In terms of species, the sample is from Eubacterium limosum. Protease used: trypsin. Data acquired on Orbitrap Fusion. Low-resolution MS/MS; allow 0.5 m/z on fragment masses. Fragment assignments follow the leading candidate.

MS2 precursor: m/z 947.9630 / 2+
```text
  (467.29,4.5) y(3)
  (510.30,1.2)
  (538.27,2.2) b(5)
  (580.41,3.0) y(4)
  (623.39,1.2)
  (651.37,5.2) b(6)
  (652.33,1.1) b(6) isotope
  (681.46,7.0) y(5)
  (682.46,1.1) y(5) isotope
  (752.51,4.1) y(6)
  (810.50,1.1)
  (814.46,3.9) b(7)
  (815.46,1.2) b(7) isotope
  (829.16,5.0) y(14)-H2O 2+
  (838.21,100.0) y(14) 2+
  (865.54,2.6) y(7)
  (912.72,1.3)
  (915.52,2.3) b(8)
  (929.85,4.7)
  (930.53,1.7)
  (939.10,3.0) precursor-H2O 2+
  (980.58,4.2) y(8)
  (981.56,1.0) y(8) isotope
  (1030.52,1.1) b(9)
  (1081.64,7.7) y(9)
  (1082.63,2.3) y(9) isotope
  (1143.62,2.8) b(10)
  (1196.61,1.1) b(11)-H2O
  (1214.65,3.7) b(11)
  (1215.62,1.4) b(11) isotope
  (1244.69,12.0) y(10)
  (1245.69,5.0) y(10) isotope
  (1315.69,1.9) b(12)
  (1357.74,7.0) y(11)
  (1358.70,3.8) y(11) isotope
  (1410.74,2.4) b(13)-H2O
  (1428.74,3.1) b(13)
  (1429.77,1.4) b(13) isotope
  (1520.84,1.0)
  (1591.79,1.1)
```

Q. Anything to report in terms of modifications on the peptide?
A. None to report.

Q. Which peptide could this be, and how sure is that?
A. GYPGYLYTDLATLYER (confidence 0.99)

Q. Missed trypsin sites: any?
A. None were missed.